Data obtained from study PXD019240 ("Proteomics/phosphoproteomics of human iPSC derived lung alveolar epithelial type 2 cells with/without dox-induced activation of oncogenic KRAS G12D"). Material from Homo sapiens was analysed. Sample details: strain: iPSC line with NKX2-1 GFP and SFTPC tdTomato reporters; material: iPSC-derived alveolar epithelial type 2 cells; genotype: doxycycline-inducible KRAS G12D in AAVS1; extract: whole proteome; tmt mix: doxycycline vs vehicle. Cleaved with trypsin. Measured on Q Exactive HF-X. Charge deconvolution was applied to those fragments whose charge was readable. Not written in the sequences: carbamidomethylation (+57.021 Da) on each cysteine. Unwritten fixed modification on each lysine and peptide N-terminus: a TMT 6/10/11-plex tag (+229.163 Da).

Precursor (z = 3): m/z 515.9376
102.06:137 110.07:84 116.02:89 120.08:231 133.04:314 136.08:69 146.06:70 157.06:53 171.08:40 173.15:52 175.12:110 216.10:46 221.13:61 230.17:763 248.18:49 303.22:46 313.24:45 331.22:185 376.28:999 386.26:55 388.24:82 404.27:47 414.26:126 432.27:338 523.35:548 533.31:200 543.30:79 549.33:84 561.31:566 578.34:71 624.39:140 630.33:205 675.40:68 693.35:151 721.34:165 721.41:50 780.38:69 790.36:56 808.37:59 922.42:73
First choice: TTECSNTFK
How sure: high
Lower-ranked matches: none in contention
Modifications: only the fixed ones
Precursor error: -0.0 ppm
Intensity explained: 81%
Bond coverage: 8 of 8
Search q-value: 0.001
Residues whose order the peaks leave open: none
Fragment assignments:
102.06 → immonium E
120.08 → immonium F
133.04 → immonium C(cam)
216.10 → int(NT)
230.17 → whole tag
303.22 → a1
331.22 → b1
376.28 → y1
404.27 → a2
414.26 → b2-18
432.27 → b2
523.35 → y2
533.31 → a3
543.30 → b3-18
561.31 → b3
624.39 → y3
693.35 → a4
721.34 → b4
721.41 → y4-17
780.38 → a5
790.36 → b5-18
808.37 → b5
922.42 → b6